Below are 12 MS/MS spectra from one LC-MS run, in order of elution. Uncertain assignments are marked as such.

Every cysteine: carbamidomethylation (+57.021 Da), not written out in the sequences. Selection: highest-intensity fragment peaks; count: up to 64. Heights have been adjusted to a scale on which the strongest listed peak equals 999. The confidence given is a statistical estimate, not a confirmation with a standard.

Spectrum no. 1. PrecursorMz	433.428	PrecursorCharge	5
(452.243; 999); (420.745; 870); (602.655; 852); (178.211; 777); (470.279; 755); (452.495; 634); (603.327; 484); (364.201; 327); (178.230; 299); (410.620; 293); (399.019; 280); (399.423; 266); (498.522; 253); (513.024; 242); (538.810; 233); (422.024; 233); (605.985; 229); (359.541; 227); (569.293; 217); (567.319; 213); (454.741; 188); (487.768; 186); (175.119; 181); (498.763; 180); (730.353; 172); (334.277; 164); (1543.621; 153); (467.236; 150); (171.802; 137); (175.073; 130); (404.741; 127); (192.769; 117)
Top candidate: DK(+114.04)ADRTQTGHVLGNPQRR
Match probability: 90%
Alternative assignments: none found
Molecular formula: C87H147N35O30
Share of listed intensity explained: 35%
Backbone bonds with an ion: 7 of 17
Source protein: E3 ubiquitin-protein ligase RNF213 (RNF213, Q63HN8)
Protein positions: 4548-4565
Precursor neutral mass: 2162.104 Da
Identified fragments:
(452.243; 999) <?>; (420.745; 870) <y7^2>; (602.655; 852) <y16^3>; (178.211; 777) <?>; (470.279; 755) <y8^2>; (452.495; 634) <?>; (603.327; 484) <?>; (364.201; 327) <y6^2>; (178.230; 299) <?>; (410.620; 293) <?>; (399.019; 280) <?>; (399.423; 266) <?>; (498.522; 253) <?>; (513.024; 242) <?>; (538.810; 233) <y9^2>; (422.024; 233) <?>; (605.985; 229) <?>; (359.541; 227) <y9^3>; (569.293; 217) <?>; (567.319; 213) <y10^2>; (454.741; 188) <?>; (487.768; 186) <?>; (175.119; 181) <y1>; (498.763; 180) <?>; (730.353; 172) <?>; (334.277; 164) <?>; (1543.621; 153) <?>; (467.236; 150) <?>; (171.802; 137) <?>; (175.073; 130) <?>; (404.741; 127) <?>; (192.769; 117) <?>

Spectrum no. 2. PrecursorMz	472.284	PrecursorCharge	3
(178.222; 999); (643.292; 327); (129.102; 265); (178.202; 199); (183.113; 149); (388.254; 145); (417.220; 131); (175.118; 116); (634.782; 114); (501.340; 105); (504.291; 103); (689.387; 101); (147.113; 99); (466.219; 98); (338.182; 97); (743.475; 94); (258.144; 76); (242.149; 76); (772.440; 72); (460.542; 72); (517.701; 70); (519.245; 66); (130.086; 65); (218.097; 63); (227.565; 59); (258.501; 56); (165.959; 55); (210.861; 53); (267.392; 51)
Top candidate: KLQNSTK(+114.04)ILQK
Match probability: 90%
Alternative assignments: none found
Molecular formula: C61H111N19O19
Share of listed intensity explained: 21%
Backbone bonds with an ion: 4 of 10
Source protein: Alanyl-tRNA editing protein Aarsd1 (AARSD1, Q9BTE6)
Protein positions: 277-287
Precursor neutral mass: 1413.830 Da
Identified fragments:
(178.222; 999) <?>; (643.292; 327) <?>; (129.102; 265) <y1-H2O>; (178.202; 199) <?>; (183.113; 149) <?>; (388.254; 145) <y3>; (417.220; 131) <?>; (175.118; 116) <?>; (634.782; 114) <?>; (501.340; 105) <y4>; (504.291; 103) <?>; (689.387; 101) <?>; (147.113; 99) <y1>; (466.219; 98) <?>; (338.182; 97) <?>; (743.475; 94) <y5>; (258.144; 76) <y2-NH3>; (242.149; 76) <?>; (772.440; 72) <?>; (460.542; 72) <?>; (517.701; 70) <?>; (519.245; 66) <?>; (130.086; 65) <y1-NH3>; (218.097; 63) <?>; (227.565; 59) <?>; (258.501; 56) <?>; (165.959; 55) <?>; (210.861; 53) <?>; (267.392; 51) <?>

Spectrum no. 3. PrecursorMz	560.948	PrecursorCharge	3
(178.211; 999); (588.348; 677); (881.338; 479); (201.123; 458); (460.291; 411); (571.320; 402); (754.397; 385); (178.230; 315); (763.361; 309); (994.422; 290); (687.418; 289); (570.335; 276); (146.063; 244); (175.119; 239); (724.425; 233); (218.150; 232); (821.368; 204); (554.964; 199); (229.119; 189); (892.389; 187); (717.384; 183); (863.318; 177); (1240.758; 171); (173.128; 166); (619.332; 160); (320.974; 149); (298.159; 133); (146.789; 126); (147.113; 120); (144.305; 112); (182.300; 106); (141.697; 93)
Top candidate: (+42.01)-MTM(+15.99)DKSELVQK(+114.04)AK
Match probability: 95%
Alternative assignments: none found
Molecular formula: C69H121N19O25S2
Share of listed intensity explained: 51%
Backbone bonds with an ion: 7 of 12
Source protein: 14-3-3 protein beta/alpha (YWHAB, P31946)
Protein positions: 1-13
Precursor neutral mass: 1679.822 Da
Identified fragments:
(178.211; 999) <?>; (588.348; 677) <y4>; (881.338; 479) <b7>; (201.123; 458) <y2-NH3>; (460.291; 411) <y3>; (571.320; 402) <y4-NH3>; (754.397; 385) <y12^2>; (178.230; 315) <?>; (763.361; 309) <?>; (994.422; 290) <b8>; (687.418; 289) <y5>; (570.335; 276) <y4-H2O>; (146.063; 244) <a1>; (175.119; 239) <?>; (724.425; 233) <?>; (218.150; 232) <y2>; (821.368; 204) <?>; (554.964; 199) <?>; (229.119; 189) <?>; (892.389; 187) <?>; (717.384; 183) <?>; (863.318; 177) <b7-H2O>; (1240.758; 171) <?>; (173.128; 166) <?>; (619.332; 160) <?>; (320.974; 149) <?>; (298.159; 133) <?>; (146.789; 126) <?>; (147.113; 120) <y1>; (144.305; 112) <?>; (182.300; 106) <?>; (141.697; 93) <?>

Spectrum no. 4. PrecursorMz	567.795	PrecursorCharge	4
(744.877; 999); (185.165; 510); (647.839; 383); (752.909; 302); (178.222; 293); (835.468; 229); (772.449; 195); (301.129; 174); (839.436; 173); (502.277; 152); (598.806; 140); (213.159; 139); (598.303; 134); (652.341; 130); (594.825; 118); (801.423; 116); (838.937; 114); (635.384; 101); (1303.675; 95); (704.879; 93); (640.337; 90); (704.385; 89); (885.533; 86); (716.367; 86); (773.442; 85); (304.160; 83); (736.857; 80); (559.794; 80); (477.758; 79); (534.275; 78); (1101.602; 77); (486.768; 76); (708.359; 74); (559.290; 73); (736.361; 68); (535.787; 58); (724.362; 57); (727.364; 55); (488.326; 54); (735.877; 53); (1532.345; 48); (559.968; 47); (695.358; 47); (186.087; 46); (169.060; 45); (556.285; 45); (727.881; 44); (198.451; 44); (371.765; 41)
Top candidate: VSYK(+114.04)GDPIVQHRPMLEER
Match probability: 90%
Alternative assignments: none found
Molecular formula: C98H158N30O30S
Share of listed intensity explained: 29%
Backbone bonds with an ion: 8 of 17
Source protein: Signal transducer and activator of transcription 3 (STAT3, P40763)
Protein positions: 291-308
Precursor neutral mass: 2267.151 Da
Identified fragments:
(744.877; 999) <?>; (185.165; 510) <?>; (647.839; 383) <y10^2>; (752.909; 302) <y12^2>; (178.222; 293) <?>; (835.468; 229) <?>; (772.449; 195) <?>; (301.129; 174) <?>; (839.436; 173) <y14^2 iso1>; (502.277; 152) <y12^3>; (598.806; 140) <y9^2 iso1>; (213.159; 139) <?>; (598.303; 134) <y9^2>; (652.341; 130) <?>; (594.825; 118) <?>; (801.423; 116) <y13-H2O^2>; (838.937; 114) <y14^2>; (635.384; 101) <?>; (1303.675; 95) <?>; (704.879; 93) <?>; (640.337; 90) <y15^3>; (704.385; 89) <y11^2>; (885.533; 86) <?>; (716.367; 86) <?>; (773.442; 85) <?>; (304.160; 83) <y2>; (736.857; 80) <?>; (559.794; 80) <?>; (477.758; 79) <?>; (534.275; 78) <y8^2>; (1101.602; 77) <?>; (486.768; 76) <?>; (708.359; 74) <?>; (559.290; 73) <?>; (736.361; 68) <?>; (535.787; 58) <?>; (724.362; 57) <?>; (727.364; 55) <?>; (488.326; 54) <?>; (735.877; 53) <?>; (1532.345; 48) <?>; (559.968; 47) <?>; (695.358; 47) <?>; (186.087; 46) <?>; (169.060; 45) <?>; (556.285; 45) <?>; (727.881; 44) <?>; (198.451; 44) <?>; (371.765; 41) <?>

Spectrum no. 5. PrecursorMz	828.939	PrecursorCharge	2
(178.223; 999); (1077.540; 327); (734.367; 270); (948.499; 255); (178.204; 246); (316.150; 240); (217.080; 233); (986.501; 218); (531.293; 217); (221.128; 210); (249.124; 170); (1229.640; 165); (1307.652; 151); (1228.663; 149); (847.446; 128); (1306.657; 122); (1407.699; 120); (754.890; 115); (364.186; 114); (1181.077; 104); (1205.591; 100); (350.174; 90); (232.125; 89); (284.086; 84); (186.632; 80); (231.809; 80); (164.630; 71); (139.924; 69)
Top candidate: SEVIK(+114.04)NNLNPTWK
Match probability: 90%
Alternative assignments: none found
Molecular formula: C73H117N21O23
Share of listed intensity explained: 25%
Backbone bonds with an ion: 5 of 12
Source protein: Copine-1 (CPNE1, Q99829)
Protein positions: 178-190
Precursor neutral mass: 1655.863 Da
Identified fragments:
(178.223; 999) <?>; (1077.540; 327) <?>; (734.367; 270) <?>; (948.499; 255) <?>; (178.204; 246) <?>; (316.150; 240) <b3>; (217.080; 233) <b2>; (986.501; 218) <y8>; (531.293; 217) <y4>; (221.128; 210) <?>; (249.124; 170) <?>; (1229.640; 165) <?>; (1307.652; 151) <b11-NH3>; (1228.663; 149) <y9>; (847.446; 128) <?>; (1306.657; 122) <b11-H2O>; (1407.699; 120) <?>; (754.890; 115) <?>; (364.186; 114) <?>; (1181.077; 104) <?>; (1205.591; 100) <?>; (350.174; 90) <?>; (232.125; 89) <?>; (284.086; 84) <?>; (186.632; 80) <?>; (231.809; 80) <?>; (164.630; 71) <?>; (139.924; 69) <?>
Further peaks fit a co-eluting peptide: TFTTQETITNAETAK, 2+, precursor 828.41. Ions: b2 249.124, b3 350.174, y7 734.367, y8 847.446, y9 948.499, y10 1077.540, y13 1407.699

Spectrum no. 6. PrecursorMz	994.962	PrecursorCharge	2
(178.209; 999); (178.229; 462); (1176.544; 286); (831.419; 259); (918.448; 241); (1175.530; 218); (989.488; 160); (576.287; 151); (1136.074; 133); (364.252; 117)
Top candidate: (-17.03)-QMLSK(+114.04)EADASPASAGICR
Match probability: 90%
Alternative assignments: none found
Molecular formula: C80H133N25O30S2
Share of listed intensity explained: 34%
Backbone bonds with an ion: 5 of 17
Source protein: Nuclear pore complex protein Nup85 (NUP85, Q9BW27)
Protein positions: 214-231
Precursor neutral mass: 1987.909 Da
Identified fragments:
(178.209; 999) <?>; (178.229; 462) <?>; (1176.544; 286) <?>; (831.419; 259) <y8>; (918.448; 241) <y9>; (1175.530; 218) <y12>; (989.488; 160) <y10>; (576.287; 151) <y5>; (1136.074; 133) <?>; (364.252; 117) <?>

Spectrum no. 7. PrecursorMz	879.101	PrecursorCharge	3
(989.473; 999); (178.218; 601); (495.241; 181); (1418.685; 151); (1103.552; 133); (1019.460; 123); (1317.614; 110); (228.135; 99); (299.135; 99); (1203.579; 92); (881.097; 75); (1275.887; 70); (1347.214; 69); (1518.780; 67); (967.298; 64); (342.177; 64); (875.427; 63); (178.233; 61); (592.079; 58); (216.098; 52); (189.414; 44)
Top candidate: INNACFEAVVVTNTIPQEDK(+114.04)MK
Match probability: 55%
Alternative assignments: none found
Precursor neutral mass: 2634.281 Da
Identified fragments:
(989.473; 999) <y7>; (178.218; 601) <?>; (495.241; 181) <y7^2>; (1418.685; 151) <y11>; (1103.552; 133) <?>; (1019.460; 123) <b9>; (1317.614; 110) <?>; (228.135; 99) <b2>; (299.135; 99) <?>; (1203.579; 92) <?>; (881.097; 75) <?>; (1275.887; 70) <?>; (1347.214; 69) <?>; (1518.780; 67) <?>; (967.298; 64) <?>; (342.177; 64) <b3>; (875.427; 63) <?>; (178.233; 61) <?>; (592.079; 58) <?>; (216.098; 52) <TN internal>; (189.414; 44) <?>

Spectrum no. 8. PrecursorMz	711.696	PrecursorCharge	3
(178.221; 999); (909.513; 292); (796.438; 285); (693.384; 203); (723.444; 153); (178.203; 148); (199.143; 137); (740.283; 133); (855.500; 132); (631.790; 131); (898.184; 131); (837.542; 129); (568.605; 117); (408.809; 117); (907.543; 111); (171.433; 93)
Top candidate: KEDFSSMSAQLLYK(+114.04)MIK
Match probability: 50%
Alternative assignments: KEDFSSMSAQLLYKMIK(+114.04) (confidence 5%)
The fragments leave the site open.
Precursor neutral mass: 2132.066 Da
Identified fragments under the best match:
(178.221; 999) <?>; (909.513; 292) <y6>; (796.438; 285) <y5>; (693.384; 203) <?>; (723.444; 153) <?>; (178.203; 148) <?>; (199.143; 137) <?>; (740.283; 133) <?>; (855.500; 132) <?>; (631.790; 131) <?>; (898.184; 131) <?>; (837.542; 129) <?>; (568.605; 117) <?>; (408.809; 117) <?>; (907.543; 111) <?>; (171.433; 93) <?>

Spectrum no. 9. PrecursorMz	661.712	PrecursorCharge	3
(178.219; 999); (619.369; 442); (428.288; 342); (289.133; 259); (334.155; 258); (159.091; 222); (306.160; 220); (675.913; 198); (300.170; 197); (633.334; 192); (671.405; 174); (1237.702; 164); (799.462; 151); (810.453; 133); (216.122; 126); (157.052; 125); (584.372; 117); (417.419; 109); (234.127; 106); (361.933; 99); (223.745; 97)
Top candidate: WFWLLPVK(+114.04)QSGVPLAK
Match probability: 90%
Alternative assignments: none found
Molecular formula: C98H147N23O21
Share of listed intensity explained: 53%
Backbone bonds with an ion: 7 of 15
Source protein: HEAT repeat-containing protein 1 (HEATR1, Q9H583)
Protein positions: 160-175
Precursor neutral mass: 1982.114 Da
Identified fragments:
(178.219; 999) <?>; (619.369; 442) <y11^2>; (428.288; 342) <y4>; (289.133; 259) <?>; (334.155; 258) <b2>; (159.091; 222) <imm(W)>; (306.160; 220) <a2>; (675.913; 198) <y12^2>; (300.170; 197) <WL internal>; (633.334; 192) <?>; (671.405; 174) <y7>; (1237.702; 164) <y11>; (799.462; 151) <y8>; (810.453; 133) <?>; (216.122; 126) <?>; (157.052; 125) <?>; (584.372; 117) <y6>; (417.419; 109) <?>; (234.127; 106) <?>; (361.933; 99) <?>; (223.745; 97) <?>

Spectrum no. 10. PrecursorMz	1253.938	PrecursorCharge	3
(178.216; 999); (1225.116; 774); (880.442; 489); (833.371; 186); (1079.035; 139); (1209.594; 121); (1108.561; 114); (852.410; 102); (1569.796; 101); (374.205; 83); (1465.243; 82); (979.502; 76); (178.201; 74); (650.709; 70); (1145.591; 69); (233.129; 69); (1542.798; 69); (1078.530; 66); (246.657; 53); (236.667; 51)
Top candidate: SQEDPYLSIYDPPVPDFTIMK(+114.04)TEVPGSVTEYK
Match probability: 60%
Alternative assignments: none found
Precursor neutral mass: 3758.792 Da
Identified fragments:
(178.216; 999) <?>; (1225.116; 774) <y21^2>; (880.442; 489) <y8>; (833.371; 186) <b7>; (1079.035; 139) <y18^2 iso1>; (1209.594; 121) <y11>; (1108.561; 114) <y10>; (852.410; 102) <?>; (1569.796; 101) <?>; (374.205; 83) <PYL internal>; (1465.243; 82) <?>; (979.502; 76) <y9>; (178.201; 74) <?>; (650.709; 70) <?>; (1145.591; 69) <?>; (233.129; 69) <?>; (1542.798; 69) <?>; (1078.530; 66) <y18^2>; (246.657; 53) <?>; (236.667; 51) <?>

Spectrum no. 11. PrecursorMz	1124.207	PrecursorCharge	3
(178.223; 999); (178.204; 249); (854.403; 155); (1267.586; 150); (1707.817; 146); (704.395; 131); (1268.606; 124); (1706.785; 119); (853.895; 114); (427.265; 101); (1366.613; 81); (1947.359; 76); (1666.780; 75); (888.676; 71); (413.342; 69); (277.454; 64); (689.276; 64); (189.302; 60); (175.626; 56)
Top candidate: AK(+114.04)IPFSACLQAFSEPENVDDFWSSALQAK
Match probability: 60%
Alternative assignments: none found
Precursor neutral mass: 3369.599 Da
Identified fragments:
(178.223; 999) <?>; (178.204; 249) <?>; (854.403; 155) <y15^2 iso1>; (1267.586; 150) <y11>; (1707.817; 146) <?>; (704.395; 131) <y7>; (1268.606; 124) <?>; (1706.785; 119) <y15>; (853.895; 114) <y15^2>; (427.265; 101) <b3>; (1366.613; 81) <?>; (1947.359; 76) <?>; (1666.780; 75) <?>; (888.676; 71) <?>; (413.342; 69) <?>; (277.454; 64) <?>; (689.276; 64) <?>; (189.302; 60) <?>; (175.626; 56) <?>

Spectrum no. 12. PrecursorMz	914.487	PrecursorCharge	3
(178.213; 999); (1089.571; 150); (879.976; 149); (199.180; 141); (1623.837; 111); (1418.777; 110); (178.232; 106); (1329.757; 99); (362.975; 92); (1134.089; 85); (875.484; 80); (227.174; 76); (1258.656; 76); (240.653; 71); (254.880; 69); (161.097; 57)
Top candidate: LLSYSPESLQYMVK(+114.04)ILQTSIDAK
Match probability: 55%
Alternative assignments: none found
Precursor neutral mass: 2740.439 Da
Identified fragments:
(178.213; 999) <?>; (1089.571; 150) <y18^2>; (879.976; 149) <?>; (199.180; 141) <a2>; (1623.837; 111) <?>; (1418.777; 110) <?>; (178.232; 106) <?>; (1329.757; 99) <y11>; (362.975; 92) <?>; (1134.089; 85) <?>; (875.484; 80) <y8>; (227.174; 76) <b2>; (1258.656; 76) <?>; (240.653; 71) <?>; (254.880; 69) <?>; (161.097; 57) <?>

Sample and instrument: The material is from Homo sapiens. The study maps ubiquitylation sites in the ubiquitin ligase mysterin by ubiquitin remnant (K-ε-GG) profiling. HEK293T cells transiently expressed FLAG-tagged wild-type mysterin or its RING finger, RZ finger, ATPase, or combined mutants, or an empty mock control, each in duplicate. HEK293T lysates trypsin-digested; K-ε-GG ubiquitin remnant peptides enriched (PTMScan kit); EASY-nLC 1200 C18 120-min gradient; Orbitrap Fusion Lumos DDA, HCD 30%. Conditions of this sample: strain: HEK293T; material: cells; genotype: mysterin RZ finger mutant (H4509A) overexpression; extract: K-ε-GG ubiquitin remnant peptide enrichment. The digesting enzyme was trypsin. The measurements used Orbitrap Fusion Lumos as the mass spectrometer and HCD for fragmentation.